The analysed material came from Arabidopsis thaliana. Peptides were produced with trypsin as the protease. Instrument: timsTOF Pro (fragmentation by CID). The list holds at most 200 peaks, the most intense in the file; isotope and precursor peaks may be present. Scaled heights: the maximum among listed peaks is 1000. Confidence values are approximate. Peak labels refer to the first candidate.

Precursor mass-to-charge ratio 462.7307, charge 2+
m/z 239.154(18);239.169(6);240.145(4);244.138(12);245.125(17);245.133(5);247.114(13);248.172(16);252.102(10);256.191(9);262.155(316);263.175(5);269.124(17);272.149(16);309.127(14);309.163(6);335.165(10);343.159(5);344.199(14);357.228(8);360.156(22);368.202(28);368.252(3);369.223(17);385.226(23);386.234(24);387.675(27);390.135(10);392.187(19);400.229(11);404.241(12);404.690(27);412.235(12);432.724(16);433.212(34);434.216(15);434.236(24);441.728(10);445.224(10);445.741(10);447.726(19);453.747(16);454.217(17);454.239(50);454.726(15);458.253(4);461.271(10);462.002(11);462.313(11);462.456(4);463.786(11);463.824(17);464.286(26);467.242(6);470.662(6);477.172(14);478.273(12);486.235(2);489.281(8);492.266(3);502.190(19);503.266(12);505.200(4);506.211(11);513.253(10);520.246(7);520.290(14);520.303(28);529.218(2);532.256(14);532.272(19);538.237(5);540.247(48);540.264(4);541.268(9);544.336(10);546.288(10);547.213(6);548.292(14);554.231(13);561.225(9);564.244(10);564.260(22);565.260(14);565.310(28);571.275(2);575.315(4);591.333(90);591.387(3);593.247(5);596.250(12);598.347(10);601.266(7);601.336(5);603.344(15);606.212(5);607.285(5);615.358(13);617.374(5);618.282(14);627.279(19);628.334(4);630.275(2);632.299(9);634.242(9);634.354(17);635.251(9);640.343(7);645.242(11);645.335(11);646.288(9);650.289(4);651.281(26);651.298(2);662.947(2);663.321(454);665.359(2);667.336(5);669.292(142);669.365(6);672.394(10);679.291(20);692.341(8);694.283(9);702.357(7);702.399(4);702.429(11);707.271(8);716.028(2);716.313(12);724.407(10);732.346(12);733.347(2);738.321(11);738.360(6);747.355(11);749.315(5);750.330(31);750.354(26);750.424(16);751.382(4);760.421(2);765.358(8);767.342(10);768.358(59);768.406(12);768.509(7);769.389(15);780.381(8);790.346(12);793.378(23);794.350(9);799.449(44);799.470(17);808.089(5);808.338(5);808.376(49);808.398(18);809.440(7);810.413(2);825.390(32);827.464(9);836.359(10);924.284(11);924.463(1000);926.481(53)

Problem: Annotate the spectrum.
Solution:
y2 262.16
y4 540.25
y5 669.29
y6 825.39
b3 385.23
b4 548.29
b5 663.32
b6 750.35
y2-H2O 244.14
y2-NH3 245.13
y3-NH3 360.16
y5-H2O 651.28
y6-NH3 808.38
y6-NH3²⁺ 404.69
b2-NH3 239.15
b3-NH3 368.20
b5-NH3 646.29
b6-H2O 732.35
a3 357.23
p-NH3²⁺ 454.22
p 924.46
b6-H2O 13C 733.35

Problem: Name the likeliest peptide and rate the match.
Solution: VREYDSR
Certainty: confident
Alternative assignments: n/a

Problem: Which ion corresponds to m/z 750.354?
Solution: The identity of the m/z 750.354 peak is b6: the first 6 residues (VREYDS), charge 1+.